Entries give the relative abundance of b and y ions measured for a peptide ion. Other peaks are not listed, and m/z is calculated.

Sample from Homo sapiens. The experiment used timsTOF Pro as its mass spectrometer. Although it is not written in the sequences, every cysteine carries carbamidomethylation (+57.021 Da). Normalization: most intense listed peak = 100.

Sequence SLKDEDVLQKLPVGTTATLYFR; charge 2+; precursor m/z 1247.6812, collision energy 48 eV
573.288 | 14 <b5>
688.315 | 31 <b6>
699.382 | 29 <y5>
787.383 | 56 <b7>
900.467 | 100 <b8>
1028.526 | 43 <b9>
1029.536 | 58 <y9>
1225.658 | 14 <y11>
1338.742 | 35 <y12>
1594.895 | 64 <y14>

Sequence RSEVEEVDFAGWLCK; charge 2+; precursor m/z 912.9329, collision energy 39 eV
307.143 | 34 <y2>
601.294 | 52 <b5>
663.328 | 45 <y5>
829.405 | 45 <b7>
881.434 | 42 <y7>
1162.537 | 69 <b10>
1224.572 | 100 <y10>

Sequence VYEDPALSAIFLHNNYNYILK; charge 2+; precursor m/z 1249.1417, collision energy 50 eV
260.197 | 37 <y2>
373.281 | 72 <y3>
507.209 | 40 <b4>
604.261 | 69 <b5>
675.298 | 47 <b6>
788.383 | 69 <b7>
813.451 | 35 <y6>
875.415 | 66 <b8>
946.452 | 100 <b9>
1059.536 | 15 <b10>
1291.679 | 51 <y10>
1438.748 | 43 <y11>

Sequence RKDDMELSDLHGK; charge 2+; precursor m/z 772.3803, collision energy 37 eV
341.193 | 100 <y3>
454.277 | 74 <y4>
515.257 | 91 <b4>
1029.503 | 89 <y9>
1090.483 | 39 <b9>
1144.530 | 91 <y10>

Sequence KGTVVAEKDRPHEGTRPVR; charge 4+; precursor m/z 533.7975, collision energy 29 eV
343.209 | 85 <y6(2+)>
371.240 | 14 <y3>
524.786 | 93 <y9(2+)>
542.809 | 94 <b10(2+)>
556.345 | 62 <b6>
602.837 | 59 <y10(2+)>
685.388 | 30 <b7>
724.386 | 63 <b13(2+)>
724.397 | 57 <y12(2+)>
788.919 | 57 <y13(2+)>
803.421 | 100 <b15(2+)>
824.437 | 89 <y14(2+)>
873.972 | 14 <y15(2+)>
923.506 | 84 <y16(2+)>